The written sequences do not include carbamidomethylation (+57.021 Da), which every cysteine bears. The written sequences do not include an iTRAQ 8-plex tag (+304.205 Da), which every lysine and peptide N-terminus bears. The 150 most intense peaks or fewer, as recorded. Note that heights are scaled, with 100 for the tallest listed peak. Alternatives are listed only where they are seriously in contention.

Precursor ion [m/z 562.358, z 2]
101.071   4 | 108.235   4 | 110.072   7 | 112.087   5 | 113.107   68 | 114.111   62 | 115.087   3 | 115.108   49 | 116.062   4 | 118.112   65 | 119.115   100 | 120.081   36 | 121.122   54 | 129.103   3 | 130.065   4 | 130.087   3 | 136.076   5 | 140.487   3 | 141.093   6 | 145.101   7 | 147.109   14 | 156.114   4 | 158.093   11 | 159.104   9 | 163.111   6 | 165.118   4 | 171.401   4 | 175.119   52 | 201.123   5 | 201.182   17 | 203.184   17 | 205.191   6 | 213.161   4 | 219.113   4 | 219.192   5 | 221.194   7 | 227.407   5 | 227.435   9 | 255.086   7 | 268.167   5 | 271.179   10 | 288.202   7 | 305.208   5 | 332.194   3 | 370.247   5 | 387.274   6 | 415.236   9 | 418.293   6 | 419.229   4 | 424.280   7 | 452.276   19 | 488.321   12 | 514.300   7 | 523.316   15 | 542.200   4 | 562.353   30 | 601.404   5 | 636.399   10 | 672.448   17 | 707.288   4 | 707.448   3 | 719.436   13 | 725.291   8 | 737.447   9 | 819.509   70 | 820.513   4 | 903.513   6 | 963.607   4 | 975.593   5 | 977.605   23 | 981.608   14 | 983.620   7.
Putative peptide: FALTVIR
Confidence in the match: 99%
Monoisotopic mass: 1122.7068 Da; Share of listed intensity explained: 58%; Bonds covered: 6 of 6; Residues the ladder does not order: none
What each peak is: reporter ion (119.115); reporter ion (113.107); reporter ion (118.112); reporter ion (114.111); reporter ion (121.122); y1 (175.119); reporter ion (115.108); b1 (452.276); y6 (672.448); b2 (523.316); b4-H2O (719.436); y4 (488.321); y1-NH3 (158.093); y2-NH3 (271.179); b3 (636.399); b4 (737.447); a1 (424.280); y2 (288.202); y3 (387.274); imm. R-NH3 (112.087); y5 (601.404); y3-NH3 (370.247)

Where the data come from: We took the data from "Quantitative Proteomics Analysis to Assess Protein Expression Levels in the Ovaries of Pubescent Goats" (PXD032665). The origin of the sample is Capra hircus. The sample: strain: Anhui white goat; material: ovary; itraq mix: prepubertal and pubertal ovaries. The protease here was trypsin. Acquisition was done on Q Exactive HF.